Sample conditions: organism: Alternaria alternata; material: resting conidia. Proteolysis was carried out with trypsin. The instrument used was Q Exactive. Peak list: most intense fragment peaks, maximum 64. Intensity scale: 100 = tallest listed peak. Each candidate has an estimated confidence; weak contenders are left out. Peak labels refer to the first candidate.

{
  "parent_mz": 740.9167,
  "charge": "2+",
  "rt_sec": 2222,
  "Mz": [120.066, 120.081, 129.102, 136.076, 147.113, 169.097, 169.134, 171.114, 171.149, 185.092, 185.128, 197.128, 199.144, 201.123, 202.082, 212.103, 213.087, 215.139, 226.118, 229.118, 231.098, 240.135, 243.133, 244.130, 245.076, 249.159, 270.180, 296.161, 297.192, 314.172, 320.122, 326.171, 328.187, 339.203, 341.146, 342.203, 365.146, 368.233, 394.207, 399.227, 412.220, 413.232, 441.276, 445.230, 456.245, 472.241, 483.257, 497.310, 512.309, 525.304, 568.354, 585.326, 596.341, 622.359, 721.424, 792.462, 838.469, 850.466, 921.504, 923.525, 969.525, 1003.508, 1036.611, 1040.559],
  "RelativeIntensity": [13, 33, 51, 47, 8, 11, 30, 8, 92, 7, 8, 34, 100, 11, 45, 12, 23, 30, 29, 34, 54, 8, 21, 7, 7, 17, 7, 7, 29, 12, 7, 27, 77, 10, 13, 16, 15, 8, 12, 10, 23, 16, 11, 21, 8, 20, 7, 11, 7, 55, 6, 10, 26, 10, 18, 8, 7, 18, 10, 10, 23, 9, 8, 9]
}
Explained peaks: y1 = 120.066, y4 = 445.230, y9 = 969.525, y10 = 1040.559, b2 = 199.144, b3 = 328.187, b4 = 441.276, b5 = 512.309, b9 = 923.525, b10 = 1036.611, y2-H2O = 231.098, a2 = 171.149, APA internal = 240.135, EIA-H2O internal = 296.161, PAK internal = 297.192, EIA internal = 314.172, DLP internal = 326.171, VEI internal = 342.203, APAK internal = 368.233, PAKD internal = 412.220, PAKDL internal = 525.304, PAKDLP internal = 622.359
Likeliest peptide: VVEIAPAKDLPVET
Reliability: tentative
Close rivals: VVELAPAKDLPVET, tentative
The I/L forms fit the peaks equally well.
Measured neutral mass: 1479.819 Da